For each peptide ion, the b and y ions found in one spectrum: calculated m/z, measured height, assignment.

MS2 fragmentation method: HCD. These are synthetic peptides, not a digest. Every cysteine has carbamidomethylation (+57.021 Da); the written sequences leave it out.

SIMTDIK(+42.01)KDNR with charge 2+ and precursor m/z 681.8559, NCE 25
175.119 / 50 = y1
201.123 / 300 = b2
289.162 / 610 = y2
332.164 / 110 = b3
404.189 / 110 = y3
433.212 / 40 = b4
465.754 / 40 = y7++
516.278 / 300 = y8++
532.284 / 170 = y4
548.238 / 90 = b5
581.798 / 1000 = y9++
638.340 / 80 = y10++
661.323 / 30 = b6
702.389 / 230 = y5
815.473 / 210 = y6
831.428 / 30 = b7
930.500 / 260 = y7
1031.548 / 380 = y8
1074.550 / 490 = b9
1162.589 / 360 = y9

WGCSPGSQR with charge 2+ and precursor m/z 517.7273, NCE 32
175.119 / 100 = y1
244.108 / 150 = b2
272.646 / 100 = y5++
303.178 / 40 = y2
316.162 / 10 = y6++
390.210 / 30 = y3
396.177 / 30 = y7++
404.139 / 150 = b3
447.231 / 100 = y4
491.171 / 20 = b4
544.284 / 1000 = y5
631.316 / 510 = y6
791.346 / 390 = y7
848.368 / 770 = y8

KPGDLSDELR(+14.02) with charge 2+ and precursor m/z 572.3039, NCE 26
189.135 / 90 = y1
226.155 / 190 = b2
302.219 / 420 = y2
398.203 / 120 = b4
431.261 / 190 = y3
508.256 / 1000 = y9++
511.287 / 40 = b5
546.288 / 20 = y4
633.320 / 130 = y5
713.346 / 150 = b7
746.404 / 210 = y6
842.389 / 290 = b8
861.431 / 60 = y7
918.453 / 410 = y8
955.473 / 70 = b9
1015.505 / 790 = y9

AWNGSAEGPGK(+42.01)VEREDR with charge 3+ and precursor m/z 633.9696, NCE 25
175.119 / 20 = y1
258.124 / 230 = b2
290.146 / 10 = y2
372.167 / 30 = b3
429.188 / 20 = b4
564.294 / 30 = y9++
592.805 / 160 = y10++
657.326 / 130 = y11++
692.844 / 160 = y12++
736.360 / 120 = y13++
764.871 / 420 = y14++
821.893 / 1000 = y15++

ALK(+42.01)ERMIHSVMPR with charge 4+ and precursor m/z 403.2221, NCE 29
175.119 / 200 = y1
185.128 / 70 = b2
272.172 / 270 = y2
363.689 / 240 = y6++
376.204 / 60 = y9+++
403.212 / 570 = y3
419.218 / 240 = y10+++
475.920 / 1000 = y11+++
502.281 / 370 = y4
513.615 / 690 = y12+++
563.802 / 70 = y9++
589.313 / 940 = y5
628.324 / 100 = y10++
713.376 / 80 = y11++
726.372 / 90 = y6

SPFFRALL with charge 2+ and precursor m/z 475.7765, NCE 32
132.102 / 120 = y1
185.092 / 160 = b2
245.186 / 20 = y2
332.160 / 30 = b3
353.687 / 40 = b6++
383.734 / 20 = y6++
432.261 / 250 = y7++
472.324 / 70 = y4
619.393 / 440 = y5
706.367 / 40 = b6
766.461 / 1000 = y6
819.451 / 40 = b7
863.514 / 100 = y7

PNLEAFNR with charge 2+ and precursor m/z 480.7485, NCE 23
175.119 / 70 = y1
212.103 / 880 = b2
289.162 / 90 = y2
325.187 / 360 = b3
432.222 / 30 = y7++
436.230 / 260 = y3
454.230 / 180 = b4
507.267 / 660 = y4
525.267 / 60 = b5
636.310 / 730 = y5
672.335 / 20 = b6
749.394 / 1000 = y6
863.437 / 580 = y7

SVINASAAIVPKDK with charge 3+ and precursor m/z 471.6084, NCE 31
147.113 / 50 = y1
187.108 / 420 = b2
244.147 / 10 = y4++
262.140 / 90 = y2
300.192 / 10 = b3
385.742 / 40 = y7++
390.235 / 50 = y3
414.235 / 30 = b4
421.261 / 40 = y8++
464.777 / 50 = y9++
487.287 / 1000 = y4
500.295 / 100 = y10++
557.317 / 130 = y11++
586.356 / 320 = y5
613.859 / 120 = y12++
699.440 / 210 = y6
714.378 / 20 = b8
770.477 / 280 = y7
841.514 / 210 = y8
928.546 / 280 = y9
999.583 / 170 = y10
1113.626 / 50 = y11

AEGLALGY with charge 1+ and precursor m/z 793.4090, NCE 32
182.081 / 130 = y1
201.087 / 290 = b2
239.103 / 400 = y2
258.108 / 1000 = b3
352.187 / 140 = y3
371.193 / 670 = b4
423.224 / 110 = y4
442.230 / 650 = b5
536.308 / 20 = y5
555.314 / 140 = b6
593.329 / 20 = y6
612.335 / 60 = b7

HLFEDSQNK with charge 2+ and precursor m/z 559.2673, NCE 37
147.113 / 110 = y1
251.150 / 1000 = b2
261.156 / 320 = y2
389.214 / 20 = y3
398.219 / 80 = b3
476.246 / 200 = y4
527.261 / 110 = b4
591.273 / 150 = y5
642.288 / 180 = b5
720.316 / 100 = y6
729.320 / 70 = b6
857.379 / 50 = b7
867.384 / 440 = y7
980.468 / 180 = y8